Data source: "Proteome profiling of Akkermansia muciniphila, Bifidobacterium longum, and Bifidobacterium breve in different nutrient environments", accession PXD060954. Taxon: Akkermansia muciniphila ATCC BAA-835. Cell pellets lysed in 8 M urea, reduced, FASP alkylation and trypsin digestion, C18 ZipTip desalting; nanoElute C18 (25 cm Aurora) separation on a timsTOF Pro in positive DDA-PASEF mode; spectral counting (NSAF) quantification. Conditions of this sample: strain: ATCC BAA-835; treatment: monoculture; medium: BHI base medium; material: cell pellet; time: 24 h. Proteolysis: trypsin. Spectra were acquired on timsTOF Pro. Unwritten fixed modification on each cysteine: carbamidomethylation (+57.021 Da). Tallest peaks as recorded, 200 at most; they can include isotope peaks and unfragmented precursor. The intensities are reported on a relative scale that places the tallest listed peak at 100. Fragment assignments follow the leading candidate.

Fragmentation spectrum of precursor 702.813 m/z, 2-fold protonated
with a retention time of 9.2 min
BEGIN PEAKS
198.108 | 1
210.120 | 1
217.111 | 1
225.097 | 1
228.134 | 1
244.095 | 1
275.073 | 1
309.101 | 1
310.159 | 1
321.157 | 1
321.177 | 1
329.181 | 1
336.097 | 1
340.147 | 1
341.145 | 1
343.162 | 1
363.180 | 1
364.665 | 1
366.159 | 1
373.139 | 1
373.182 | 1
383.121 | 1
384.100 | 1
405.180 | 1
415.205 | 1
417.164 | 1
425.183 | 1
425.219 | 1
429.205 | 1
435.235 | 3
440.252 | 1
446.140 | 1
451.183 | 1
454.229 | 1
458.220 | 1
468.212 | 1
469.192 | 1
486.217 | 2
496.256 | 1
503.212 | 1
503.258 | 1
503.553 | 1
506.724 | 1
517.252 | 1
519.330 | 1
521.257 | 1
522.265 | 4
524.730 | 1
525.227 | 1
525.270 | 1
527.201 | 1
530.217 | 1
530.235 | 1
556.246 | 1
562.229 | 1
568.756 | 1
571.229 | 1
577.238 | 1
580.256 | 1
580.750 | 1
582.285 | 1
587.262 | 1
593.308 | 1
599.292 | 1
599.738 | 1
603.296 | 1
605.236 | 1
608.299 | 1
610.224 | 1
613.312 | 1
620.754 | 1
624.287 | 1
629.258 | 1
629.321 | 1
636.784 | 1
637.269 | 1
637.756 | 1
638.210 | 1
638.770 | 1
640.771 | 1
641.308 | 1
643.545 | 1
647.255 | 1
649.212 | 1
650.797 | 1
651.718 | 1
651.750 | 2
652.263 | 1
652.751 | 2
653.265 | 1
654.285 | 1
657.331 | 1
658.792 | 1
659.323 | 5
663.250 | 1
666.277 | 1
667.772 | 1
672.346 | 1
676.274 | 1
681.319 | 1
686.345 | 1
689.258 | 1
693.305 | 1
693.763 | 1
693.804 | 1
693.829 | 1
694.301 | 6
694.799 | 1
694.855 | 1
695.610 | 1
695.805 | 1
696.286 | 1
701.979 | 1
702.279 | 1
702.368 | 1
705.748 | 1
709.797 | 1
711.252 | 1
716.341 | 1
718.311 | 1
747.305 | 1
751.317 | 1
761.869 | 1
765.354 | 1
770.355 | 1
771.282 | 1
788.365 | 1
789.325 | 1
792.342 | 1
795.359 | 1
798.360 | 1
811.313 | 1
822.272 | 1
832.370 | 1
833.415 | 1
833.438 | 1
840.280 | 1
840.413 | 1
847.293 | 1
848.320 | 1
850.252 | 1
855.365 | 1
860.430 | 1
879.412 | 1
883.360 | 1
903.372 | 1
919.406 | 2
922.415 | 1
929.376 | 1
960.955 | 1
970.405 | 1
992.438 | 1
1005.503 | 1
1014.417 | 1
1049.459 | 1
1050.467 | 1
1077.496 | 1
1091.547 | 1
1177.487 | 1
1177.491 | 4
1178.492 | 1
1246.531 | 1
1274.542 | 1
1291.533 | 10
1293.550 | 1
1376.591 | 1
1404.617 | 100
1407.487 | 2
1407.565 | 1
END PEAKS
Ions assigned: 435.235: y3, 522.265: y4, 659.323: y5, 788.365: y6, 919.406: y7, 524.730: y8^2+, 1177.491: y9, 1291.533: y10, 228.134: b2, 486.217: b4, 883.360: b7, 321.157: y2-17, 641.308: y5-18, 770.355: y6-18, 637.269: y10-18^2+, 637.756: y10-17^2+, 340.147: b3-17, 468.212: b4-18, 469.192: b4-17, 329.181: a3, 458.220: a4, 855.365: a7, 693.804: prec-18^2+, 694.301: prec-17^2+, 1404.617: prec, 525.227: y8^2+ isotope, 694.799: prec-17^2+ isotope, 1178.492: y9 isotope
Interpretation: INEEMEHSPYR
Estimated confidence: 99%
Modified residues: none
Molecular formula: C59H89N17O21S
Calculated mass: 1403.6140 Da
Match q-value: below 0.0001
Source protein: Uncharacterized protein (Amuc_1455, B2UL04)
Residues: 279-289
Species: Akkermansia muciniphila
Observed mass: 1403.611 Da
Order taken from the database: P9-R11